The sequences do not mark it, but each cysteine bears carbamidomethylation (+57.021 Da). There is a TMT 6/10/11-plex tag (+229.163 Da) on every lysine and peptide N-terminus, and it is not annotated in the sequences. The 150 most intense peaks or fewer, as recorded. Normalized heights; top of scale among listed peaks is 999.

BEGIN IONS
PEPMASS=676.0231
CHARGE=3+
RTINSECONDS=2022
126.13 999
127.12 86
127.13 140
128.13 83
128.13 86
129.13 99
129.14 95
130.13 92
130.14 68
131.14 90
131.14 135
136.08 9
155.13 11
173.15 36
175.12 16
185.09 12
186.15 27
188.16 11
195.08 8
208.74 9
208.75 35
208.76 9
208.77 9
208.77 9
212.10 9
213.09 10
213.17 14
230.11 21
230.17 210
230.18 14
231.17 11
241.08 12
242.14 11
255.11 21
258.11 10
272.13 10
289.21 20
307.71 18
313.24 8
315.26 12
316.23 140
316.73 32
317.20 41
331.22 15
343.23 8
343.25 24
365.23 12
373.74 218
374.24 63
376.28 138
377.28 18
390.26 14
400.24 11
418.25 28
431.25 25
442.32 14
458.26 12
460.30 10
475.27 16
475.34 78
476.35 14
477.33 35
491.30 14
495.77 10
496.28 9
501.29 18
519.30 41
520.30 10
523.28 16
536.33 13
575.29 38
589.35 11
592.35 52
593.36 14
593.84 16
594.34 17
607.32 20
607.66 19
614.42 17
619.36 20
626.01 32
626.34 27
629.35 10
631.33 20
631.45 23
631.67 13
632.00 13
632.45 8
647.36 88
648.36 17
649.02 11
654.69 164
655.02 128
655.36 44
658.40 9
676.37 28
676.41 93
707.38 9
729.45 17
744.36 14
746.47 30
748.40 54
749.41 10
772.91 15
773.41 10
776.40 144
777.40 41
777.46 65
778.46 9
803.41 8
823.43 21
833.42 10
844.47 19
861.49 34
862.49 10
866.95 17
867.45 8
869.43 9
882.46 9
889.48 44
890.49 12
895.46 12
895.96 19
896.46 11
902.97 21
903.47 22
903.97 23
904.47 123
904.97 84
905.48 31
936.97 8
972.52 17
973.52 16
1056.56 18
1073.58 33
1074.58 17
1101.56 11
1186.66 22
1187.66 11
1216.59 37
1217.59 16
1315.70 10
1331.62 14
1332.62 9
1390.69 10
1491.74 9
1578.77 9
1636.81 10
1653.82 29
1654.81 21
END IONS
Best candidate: STTQELM[Oxidation]EDDRVK
Match confidence: very high
Elemental formula: C78[13C]8H146N20[15N]2O31S; Theoretical neutral mass: 2025.0454 Da; Mass error: +1.0 ppm; Bonds covered: 12 of 12; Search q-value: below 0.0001; From protein: Epiplakin (EPPK1, P58107); Protein positions: 2205-2217; Residues the ladder does not order: none
Annotation:
m/z 126.13: reporter
m/z 127.12: reporter
m/z 127.13: reporter
m/z 128.13: reporter
m/z 128.13: reporter
m/z 129.13: reporter
m/z 129.14: reporter
m/z 130.13: reporter
m/z 130.14: reporter
m/z 131.14: reporter
m/z 131.14: reporter
m/z 212.10: int TQ-H2O
m/z 230.11: int TQ
m/z 230.17: tag ion
m/z 231.17: tag ion isotope
m/z 258.11: int QE
m/z 272.13: int DR
m/z 289.21: a1
m/z 307.71: y3-NH3 2+
m/z 316.23: y3 2+
m/z 316.73: y3 2+ isotope
m/z 317.20: b1
m/z 365.23: y4-NH3 2+
m/z 373.74: y4 2+
m/z 374.24: y4 2+ isotope
m/z 376.28: y1
m/z 377.28: y1 isotope
m/z 390.26: a2
m/z 400.24: b2-H2O
m/z 418.25: b2
m/z 431.25: y5 2+
m/z 475.34: y2
m/z 476.35: y2 isotope
m/z 491.30: a3
m/z 495.77: y6 2+
m/z 496.28: y6 2+ isotope
m/z 501.29: b3-H2O
m/z 519.30: b3
m/z 520.30: b3 isotope
m/z 614.42: y3-NH3
m/z 619.36: a4
m/z 629.35: b4-H2O
m/z 631.45: y3
m/z 632.45: y3 isotope
m/z 647.36: b4
m/z 648.36: b4 isotope
m/z 654.69: precursor-CH4SO 3+
m/z 655.02: precursor-CH4SO 3+ isotope
m/z 655.36: precursor-CH4SO 3+ 2nd isotope
m/z 729.45: y4-NH3
m/z 746.47: y4
m/z 748.40: a5
m/z 749.41: a5 isotope
m/z 776.40: b5
m/z 777.40: b5 isotope
m/z 844.47: y5-NH3
m/z 861.49: a6
m/z 862.49: a6 isotope
m/z 889.48: b6
m/z 890.49: b6 isotope
m/z 972.52: y6-H2O
m/z 973.52: y6-H2O isotope
m/z 1073.58: y7-CH4SO
m/z 1074.58: y7-CH4SO isotope
m/z 1101.56: b8-CH4SO
m/z 1186.66: y8-CH4SO
m/z 1187.66: y8-CH4SO isotope
m/z 1216.59: b9-CH4SO
m/z 1217.59: b9-CH4SO isotope
m/z 1315.70: y9-CH4SO
m/z 1331.62: b10-CH4SO
m/z 1332.62: b10-CH4SO isotope

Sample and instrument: Sampled organism(s): Homo sapiens. Sample details: run type: fraction series; material: cells; fraction: 2. The proteins had been digested by trypsin. Fragmentation was carried out by HCD, with Q Exactive HF as the instrument.